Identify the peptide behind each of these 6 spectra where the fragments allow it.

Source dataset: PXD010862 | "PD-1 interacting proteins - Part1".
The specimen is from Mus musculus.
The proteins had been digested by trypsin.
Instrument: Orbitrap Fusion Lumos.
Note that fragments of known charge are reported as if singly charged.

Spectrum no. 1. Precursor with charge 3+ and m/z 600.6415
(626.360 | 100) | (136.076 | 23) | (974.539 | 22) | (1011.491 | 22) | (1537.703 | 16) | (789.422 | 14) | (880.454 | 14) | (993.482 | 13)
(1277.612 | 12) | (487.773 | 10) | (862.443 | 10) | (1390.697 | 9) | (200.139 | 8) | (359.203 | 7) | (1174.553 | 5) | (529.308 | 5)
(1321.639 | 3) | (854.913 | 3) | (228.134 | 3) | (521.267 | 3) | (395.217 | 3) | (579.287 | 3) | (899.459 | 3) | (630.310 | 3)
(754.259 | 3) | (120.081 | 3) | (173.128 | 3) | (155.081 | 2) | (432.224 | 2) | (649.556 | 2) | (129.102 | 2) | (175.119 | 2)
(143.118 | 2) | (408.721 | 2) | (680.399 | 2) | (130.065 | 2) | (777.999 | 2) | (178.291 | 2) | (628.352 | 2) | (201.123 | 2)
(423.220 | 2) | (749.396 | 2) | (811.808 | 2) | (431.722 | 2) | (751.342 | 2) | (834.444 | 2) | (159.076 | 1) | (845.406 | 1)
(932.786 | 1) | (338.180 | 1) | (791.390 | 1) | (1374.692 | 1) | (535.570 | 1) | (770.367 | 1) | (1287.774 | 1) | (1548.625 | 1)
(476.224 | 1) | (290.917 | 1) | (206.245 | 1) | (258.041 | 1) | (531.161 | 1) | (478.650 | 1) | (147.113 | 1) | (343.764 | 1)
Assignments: y1 +R 175.119; y3 +PS 359.203; y5 +GL 529.308; y6 +P 626.360; y7 +Y 789.422; y7++ 395.217; b9 880.454; b10 +M 1011.491; b11 +Y 1174.553; y4-NH3++ 228.134; b9-H2O 862.443; b9-H2O++ 431.722; b10-H2O 993.482; int(PG) 155.081; Y immonium 136.076
Best match: HIVLS[Formyl]GGSTMYPGLPSR, doubtful; alternatively HIVLSGGS[Formyl]TMYPGLPSR, doubtful; alternatively HIVLSGGST[Formyl]MYPGLPSR, doubtful

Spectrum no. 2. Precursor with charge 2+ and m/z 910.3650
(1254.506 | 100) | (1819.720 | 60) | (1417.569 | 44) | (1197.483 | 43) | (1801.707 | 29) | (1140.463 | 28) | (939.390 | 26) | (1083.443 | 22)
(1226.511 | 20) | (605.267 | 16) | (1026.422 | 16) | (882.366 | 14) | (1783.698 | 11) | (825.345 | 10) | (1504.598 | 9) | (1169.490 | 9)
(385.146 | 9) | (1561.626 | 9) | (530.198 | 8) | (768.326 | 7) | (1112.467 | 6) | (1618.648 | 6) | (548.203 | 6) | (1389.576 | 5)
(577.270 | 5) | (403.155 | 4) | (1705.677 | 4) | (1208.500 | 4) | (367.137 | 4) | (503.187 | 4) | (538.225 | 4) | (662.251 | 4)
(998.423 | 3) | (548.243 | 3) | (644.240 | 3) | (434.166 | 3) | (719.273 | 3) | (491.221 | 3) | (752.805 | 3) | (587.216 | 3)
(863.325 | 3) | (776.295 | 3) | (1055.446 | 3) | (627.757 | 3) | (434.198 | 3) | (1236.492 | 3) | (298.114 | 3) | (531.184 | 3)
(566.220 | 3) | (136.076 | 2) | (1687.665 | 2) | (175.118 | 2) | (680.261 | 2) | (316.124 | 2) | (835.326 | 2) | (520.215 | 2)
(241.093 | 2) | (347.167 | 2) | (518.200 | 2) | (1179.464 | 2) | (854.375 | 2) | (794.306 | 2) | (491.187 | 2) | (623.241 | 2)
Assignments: y1 +R 175.118; y3 +GS[Formyl] 347.167; y4 +S 434.198; y5 +G 491.221; y6 +G 548.243; y7 +G 605.267; y8 +Y 768.326; y9 +G 825.345; y10 +G 882.366; y11 +G 939.390; y12 +S 1026.422; y13 +G 1083.443; y14 +G 1140.463; y15 +G 1197.483; y16 +G 1254.506; y16++ 627.757; y17 +Y 1417.569; y18 +S 1504.598; y18++ 752.805; y19 +G 1561.626; y20 +G 1618.648; y21 +S 1705.677; b5 316.124; b6 +S 403.155; b7 +Y 566.220; b8 +G 623.241; b9 +G 680.261; b11 +GG 794.306; y16-H2O 1236.492; y21-H2O 1687.665; b4-H2O 241.093; b5-H2O 298.114; b6-H2O 385.146; b9-H2O 662.251; b10-H2O 719.273; b11-H2O 776.295; b12-H2O 863.325; a7 538.225; precursor 1819.720; Y immonium 136.076
Best match: GGSGGSYGGGGSGGGYGGGSGS[Formyl]R, fairly confident; alternatively GGSGGSYGGGGSGGGYGGGS[Formyl]GSR, doubtful
Mods: formylation on S22
Cleavages seen: 20 of 22
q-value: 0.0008

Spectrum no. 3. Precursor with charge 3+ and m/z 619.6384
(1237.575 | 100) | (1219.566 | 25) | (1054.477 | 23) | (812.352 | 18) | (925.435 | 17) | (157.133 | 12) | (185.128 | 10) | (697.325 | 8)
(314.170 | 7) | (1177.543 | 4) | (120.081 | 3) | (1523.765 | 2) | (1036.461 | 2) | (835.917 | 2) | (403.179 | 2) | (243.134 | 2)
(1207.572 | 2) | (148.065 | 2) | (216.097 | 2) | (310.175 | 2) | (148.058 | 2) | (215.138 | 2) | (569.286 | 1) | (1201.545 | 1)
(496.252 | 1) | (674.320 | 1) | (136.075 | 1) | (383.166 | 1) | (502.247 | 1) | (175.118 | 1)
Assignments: y2 +YK 310.175; y9++ 569.286; y12 +C[Carbamidomethyl]II 1523.765; y13++ +F 835.917; F immonium 120.081; Y immonium 136.075
Best match: ADFC[Carbamidomethyl]IIH[Carbamidomethyl]YAGKVDYK, doubtful; alternatively ADFC[Carbamidomethyl]IIHYAGK[Carbamidomethyl]VDYK, doubtful; alternatively ADFC[Carbamidomethyl]IIHYAGKVD[Carbamidomethyl]YK, doubtful

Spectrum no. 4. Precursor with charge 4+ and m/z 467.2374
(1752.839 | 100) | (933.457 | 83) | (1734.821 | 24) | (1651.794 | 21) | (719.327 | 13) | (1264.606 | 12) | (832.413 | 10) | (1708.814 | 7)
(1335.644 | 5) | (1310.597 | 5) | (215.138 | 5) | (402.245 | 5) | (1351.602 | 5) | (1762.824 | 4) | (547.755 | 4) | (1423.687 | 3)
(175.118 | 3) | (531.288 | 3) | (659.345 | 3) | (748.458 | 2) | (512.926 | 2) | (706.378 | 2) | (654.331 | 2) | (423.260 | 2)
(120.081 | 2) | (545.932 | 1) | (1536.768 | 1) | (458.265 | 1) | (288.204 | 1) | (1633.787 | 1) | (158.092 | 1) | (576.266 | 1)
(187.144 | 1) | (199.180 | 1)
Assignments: y1 +R 175.118; y2 +L 288.204; y3 +N 402.245; y4 +E 531.288; y6 +GA 659.345; y12 1310.597; y13 +I 1423.687; y14 +I 1536.768; y14+++ 512.926; y15 +D 1651.794; y16 +T 1752.839; b2 +IT 215.138; b10++ 547.755; b12 +LG 1264.606; b13 +A 1335.644; y1-NH3 158.092; y15-H2O 1633.787; y16-H2O 1734.821; a2 187.144
Best match: ITDIIGKEEGLGAENLR with a calcium ion in place of two protons (+37.947 Da); the site is not settled, fairly confident

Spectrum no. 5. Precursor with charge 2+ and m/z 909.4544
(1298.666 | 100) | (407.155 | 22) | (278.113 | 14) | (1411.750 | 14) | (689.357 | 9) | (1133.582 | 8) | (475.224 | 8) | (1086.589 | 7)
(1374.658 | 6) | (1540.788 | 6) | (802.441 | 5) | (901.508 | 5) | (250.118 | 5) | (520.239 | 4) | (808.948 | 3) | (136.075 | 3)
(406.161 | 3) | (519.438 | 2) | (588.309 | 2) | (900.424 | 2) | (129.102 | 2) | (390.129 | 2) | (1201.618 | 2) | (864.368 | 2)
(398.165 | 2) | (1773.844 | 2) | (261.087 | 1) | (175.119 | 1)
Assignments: y1 +R 175.119; y4 +GNE 475.224; y5 +I 588.309; y6 +T 689.357; y7 +I 802.441; y8 +V 901.508; y10 +GQ 1086.589; y11 +D 1201.618; y12 +P 1298.666; y13 +L 1411.750; y14 +E 1540.788; b2 +[Carbamidomethyl]-GY 278.113; b3 +E 407.155; b4 +L 520.239; a2 250.118; int(PDGQ) 398.165; Y immonium 136.075
Best match: [Carbamidomethyl]-GYELPDGQVITIGNER, leaning

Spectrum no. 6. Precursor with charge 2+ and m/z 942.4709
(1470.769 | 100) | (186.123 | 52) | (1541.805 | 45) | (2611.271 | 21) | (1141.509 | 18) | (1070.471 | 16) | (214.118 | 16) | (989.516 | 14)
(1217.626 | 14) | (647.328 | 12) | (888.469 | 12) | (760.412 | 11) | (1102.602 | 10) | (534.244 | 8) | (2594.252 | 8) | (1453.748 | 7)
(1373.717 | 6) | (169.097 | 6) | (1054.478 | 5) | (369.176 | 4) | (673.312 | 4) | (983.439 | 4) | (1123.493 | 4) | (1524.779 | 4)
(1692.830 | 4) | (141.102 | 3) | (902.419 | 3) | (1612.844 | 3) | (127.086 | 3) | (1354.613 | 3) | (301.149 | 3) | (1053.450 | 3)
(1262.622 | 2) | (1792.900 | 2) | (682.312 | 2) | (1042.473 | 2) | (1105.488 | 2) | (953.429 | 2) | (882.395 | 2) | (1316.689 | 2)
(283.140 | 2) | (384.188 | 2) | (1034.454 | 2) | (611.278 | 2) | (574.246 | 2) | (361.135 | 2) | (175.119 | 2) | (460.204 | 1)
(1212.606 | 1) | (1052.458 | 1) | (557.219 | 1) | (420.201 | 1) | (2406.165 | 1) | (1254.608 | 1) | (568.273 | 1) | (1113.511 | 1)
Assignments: no assignments
Best match: no peptide assigned